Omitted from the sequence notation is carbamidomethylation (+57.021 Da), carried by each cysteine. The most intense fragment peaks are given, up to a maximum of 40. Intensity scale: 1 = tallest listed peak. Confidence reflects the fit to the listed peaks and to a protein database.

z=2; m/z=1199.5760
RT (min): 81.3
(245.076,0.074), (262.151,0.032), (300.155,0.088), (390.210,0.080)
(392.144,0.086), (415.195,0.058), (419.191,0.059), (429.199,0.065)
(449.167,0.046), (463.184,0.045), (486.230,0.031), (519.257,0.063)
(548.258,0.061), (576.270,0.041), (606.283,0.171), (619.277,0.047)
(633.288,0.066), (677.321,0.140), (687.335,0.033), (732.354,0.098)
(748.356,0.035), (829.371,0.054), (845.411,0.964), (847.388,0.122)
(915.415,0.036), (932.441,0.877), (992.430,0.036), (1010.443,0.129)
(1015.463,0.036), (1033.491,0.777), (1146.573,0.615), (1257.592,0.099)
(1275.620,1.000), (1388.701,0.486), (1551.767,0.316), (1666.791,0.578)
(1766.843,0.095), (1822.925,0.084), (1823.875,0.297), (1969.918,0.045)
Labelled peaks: [(262.151, "y2 +SR"), (390.210, "y3 +Q"), (519.257, "y4 +E"), (606.283, "y5 +S"), (677.321, "y6 +A"), (748.356, "y7 +A"), (845.411, "y8 +P"), (932.441, "y9 +S"), (1033.491, "y10 +T"), (1146.573, "y11 +L"), (1275.620, "y12 +E"), (1388.701, "y13 +I"), (1551.767, "y14 +Y"), (1666.791, "y15 +D"), (300.155, "b3 +ALD"), (429.199, "b4 +E"), (576.270, "b5 +F"), (633.288, "b6 +G"), (732.354, "b7 +V"), (847.388, "b8 +D"), (1010.443, "b9 +Y"), (915.415, "y9-NH3"), (829.371, "b8-H2O"), (992.430, "b9-H2O"), (245.076, "internal DE"), (392.144, "internal DEF"), (419.191, "internal FGVD"), (449.167, "internal DEFG")]
Candidate sequences: {"ALDEFGVDYIELTSPAASEQSR": "99%"}
Formula: C104H160N26O39
Calculated monoisotopic mass: 2397.1336 Da
Backbone bonds with an ion: 18 of 21
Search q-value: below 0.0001
From protein: homocitrate synthase (SMACR_00737, A0A8S8ZY16)
Protein's organism: Sordaria macrospora
Measured neutral mass: 2397.137 Da
Residues the ladder does not order: A1-D3, S21-R22

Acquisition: The sample material stems from Sordaria macrospora. The sample: strain: R19027 (wild type); genotype: wild type; genome: PRJNA391581; material: mycelium; time: 7 days; medium: BMM liquid medium; method: trypsin digestion, pH 8. The enzyme used for digestion was trypsin.